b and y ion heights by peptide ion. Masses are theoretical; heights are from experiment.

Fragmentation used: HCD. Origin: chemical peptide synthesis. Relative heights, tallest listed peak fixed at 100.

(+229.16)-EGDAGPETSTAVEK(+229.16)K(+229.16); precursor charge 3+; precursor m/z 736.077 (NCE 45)
359.213	20	b1
367.270	5	y2^2
376.276	27	y1
416.234	9	b2
431.792	3	y3^2
481.326	3	y4^2
516.845	3	y5^2
531.261	100	b3
567.368	2	y6^2
602.298	25	b4
610.884	1	y7^2
659.320	73	b5
733.534	10	y2
756.373	3	b6
774.456	2	y10^2
802.967	1	y11^2
862.576	9	y3
885.415	15	b7
961.645	5	y4
986.463	4	b8
1032.682	5	y5
1073.495	3	b9
1133.729	3	y6
1174.542	2	b10
1220.761	3	y7
1245.580	2	b11
1321.809	1	y8
1344.648	1	b12

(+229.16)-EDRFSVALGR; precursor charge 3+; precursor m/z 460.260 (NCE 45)
175.119	100	y1
232.140	31	y2
315.674	23	b3^2
345.224	27	y3
359.213	34	b1
375.219	5	y7^2
389.208	8	b4^2
416.262	78	y4
432.724	30	b5^2
453.269	21	y8^2
474.240	66	b2
482.258	17	b6^2
510.783	8	y9^2
515.330	31	y5
517.777	12	b7^2
602.362	53	y6
630.341	2	b3
749.430	29	y7
777.409	7	b4
864.441	6	b5
963.510	8	b6
1034.547	4	b7

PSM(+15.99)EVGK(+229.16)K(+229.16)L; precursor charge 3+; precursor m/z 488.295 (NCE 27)
132.102	2	y1
185.092	23	b2
332.127	9	b3
423.812	5	y3^2
452.323	88	y4^2
461.170	14	b4
489.360	10	y2
501.857	53	y5^2
560.238	10	b5
566.379	62	y6^2
639.896	67	y7^2
683.412	100	y8^2

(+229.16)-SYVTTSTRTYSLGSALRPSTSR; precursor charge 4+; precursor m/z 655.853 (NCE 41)
175.119	79	y1
262.151	6	y2
274.145	8	y5^2
317.202	24	b1
352.196	6	y6^2
363.199	7	y3
382.219	4	y11^3
444.257	6	y8^2
450.231	14	y4
480.266	49	b2
487.773	4	y9^2
516.283	12	y10^2
547.283	100	y5
563.309	8	b8^2
572.825	12	y11^2
579.334	42	b3
613.833	5	b9^2
616.341	26	y12^2
647.676	3	y18^3
680.382	22	b4
692.043	6	b17^3
695.364	9	b10^2
697.873	22	y13^2
714.382	8	y20^3
724.393	3	b18^3
738.880	21	b11^2
748.397	24	y14^2
768.736	6	y21^3
781.429	23	b5
795.422	8	b12^2
816.097	7	b21^3
823.933	16	b13^2
867.449	19	b14^2
868.461	23	b6
902.968	10	b15^2
959.510	4	b16^2